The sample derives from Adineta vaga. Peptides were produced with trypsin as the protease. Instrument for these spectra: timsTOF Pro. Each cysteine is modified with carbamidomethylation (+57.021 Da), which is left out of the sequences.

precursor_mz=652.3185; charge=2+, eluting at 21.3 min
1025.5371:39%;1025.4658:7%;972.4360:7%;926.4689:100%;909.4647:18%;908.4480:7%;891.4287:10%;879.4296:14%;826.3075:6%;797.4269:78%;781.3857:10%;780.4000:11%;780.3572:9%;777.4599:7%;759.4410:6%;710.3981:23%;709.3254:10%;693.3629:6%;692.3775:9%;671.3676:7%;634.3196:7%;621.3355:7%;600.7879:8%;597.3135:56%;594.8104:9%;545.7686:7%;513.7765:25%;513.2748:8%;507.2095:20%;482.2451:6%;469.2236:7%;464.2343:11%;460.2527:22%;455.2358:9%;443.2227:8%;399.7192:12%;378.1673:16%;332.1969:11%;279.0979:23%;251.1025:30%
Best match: DYVESLHQNAK [0.99]
Formula: C56H86N16O20
Monoisotopic mass: 1302.6204 Da
Mass error: +1.5 ppm
Backbone bonds with an ion: 8 of 10
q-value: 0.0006
Measured neutral mass: 1302.622 Da
Order taken from the database: N9-K11
Peak annotations: 332.1969 y3, 460.2527 y4, 597.3135 y5, 710.3981 y6, 797.4269 y7, 926.4689 y8, 1025.5371 y9, 513.2748 y9^2, 594.8104 y10^2, 279.0979 b2, 378.1673 b3, 507.2095 b4, 972.4360 b8, 443.2227 y4-NH3, 693.3629 y6-NH3, 780.4000 y7-NH3, 908.4480 y8-H2O, 251.1025 a2